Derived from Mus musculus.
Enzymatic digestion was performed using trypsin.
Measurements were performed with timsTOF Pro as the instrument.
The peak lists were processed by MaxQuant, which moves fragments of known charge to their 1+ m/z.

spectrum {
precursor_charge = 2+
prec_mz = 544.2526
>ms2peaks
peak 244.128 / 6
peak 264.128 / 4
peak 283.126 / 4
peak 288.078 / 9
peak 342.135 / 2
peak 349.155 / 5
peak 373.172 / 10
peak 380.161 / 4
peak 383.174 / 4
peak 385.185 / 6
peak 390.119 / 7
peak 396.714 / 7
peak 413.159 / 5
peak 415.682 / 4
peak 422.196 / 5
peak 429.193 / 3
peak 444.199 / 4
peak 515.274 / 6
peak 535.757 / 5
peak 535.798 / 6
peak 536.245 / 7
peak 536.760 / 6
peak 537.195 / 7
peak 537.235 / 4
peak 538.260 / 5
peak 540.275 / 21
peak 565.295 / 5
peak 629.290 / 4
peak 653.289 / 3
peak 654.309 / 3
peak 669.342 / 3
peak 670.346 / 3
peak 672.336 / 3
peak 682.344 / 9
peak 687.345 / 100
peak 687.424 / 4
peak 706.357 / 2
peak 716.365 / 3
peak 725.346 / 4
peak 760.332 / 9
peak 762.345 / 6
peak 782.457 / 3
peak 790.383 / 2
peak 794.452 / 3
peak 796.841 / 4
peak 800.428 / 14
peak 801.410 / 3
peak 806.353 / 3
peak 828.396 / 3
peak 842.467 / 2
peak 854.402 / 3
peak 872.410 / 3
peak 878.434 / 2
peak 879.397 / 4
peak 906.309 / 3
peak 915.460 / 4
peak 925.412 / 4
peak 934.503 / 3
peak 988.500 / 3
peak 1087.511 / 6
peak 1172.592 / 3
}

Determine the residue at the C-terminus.
Arginine, R.

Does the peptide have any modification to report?
No, there is none to report.

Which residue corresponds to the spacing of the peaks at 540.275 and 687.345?
They sit 147.070 apart, and that matches phenylalanine (F) (residue mass 147.068).

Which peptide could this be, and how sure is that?
DGDIFTYTR (0.98)

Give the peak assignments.
540.275 y4+, 687.345 y5+, 800.428 y6+, 915.460 y7+, 288.078 b3+, 422.196 y3-NH3+, 669.342 y5-H2O+

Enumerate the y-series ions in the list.
y4, y5, y6 and y7.

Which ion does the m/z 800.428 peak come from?
The peak at m/z 800.428 is the ion y6+, which here means the last 6 residues (IFTYTR), charge 1+.